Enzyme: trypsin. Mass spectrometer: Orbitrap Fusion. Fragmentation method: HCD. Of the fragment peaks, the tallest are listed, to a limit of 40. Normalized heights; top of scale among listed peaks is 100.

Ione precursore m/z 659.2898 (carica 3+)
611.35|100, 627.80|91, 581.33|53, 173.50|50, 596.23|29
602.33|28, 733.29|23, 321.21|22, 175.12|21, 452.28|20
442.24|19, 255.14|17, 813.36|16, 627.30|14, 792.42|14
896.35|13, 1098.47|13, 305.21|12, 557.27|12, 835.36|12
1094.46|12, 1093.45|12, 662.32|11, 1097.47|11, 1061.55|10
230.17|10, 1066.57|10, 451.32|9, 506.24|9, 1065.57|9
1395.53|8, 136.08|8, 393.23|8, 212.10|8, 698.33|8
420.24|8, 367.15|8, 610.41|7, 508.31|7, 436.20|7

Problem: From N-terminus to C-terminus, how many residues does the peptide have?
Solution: Residues: 12.

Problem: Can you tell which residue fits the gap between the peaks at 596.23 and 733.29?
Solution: A residue mass of 137.06, that of histidine (H), matches the observed gap of 137.06.

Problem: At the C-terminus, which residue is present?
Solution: Arginine, R.

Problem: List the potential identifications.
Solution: [TMTpro]-FEPNC[Carbamidomethyl]QYHC[Carbamidomethyl]TC[Carbamidomethyl]R (99%)

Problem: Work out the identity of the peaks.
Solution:
m/z 175.12: y1
m/z 436.20: y3
m/z 596.23: y4
m/z 733.29: y5
m/z 367.15: y5^2
m/z 896.35: y6
m/z 1395.53: y10
m/z 452.28: b1
m/z 581.33: b2
m/z 792.42: b4
m/z 136.08: Y immonium
m/z 305.21: intact tag

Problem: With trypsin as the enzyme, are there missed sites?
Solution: The peptide contains none.

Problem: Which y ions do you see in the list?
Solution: y1, y3, y4, y5, y6 and y10.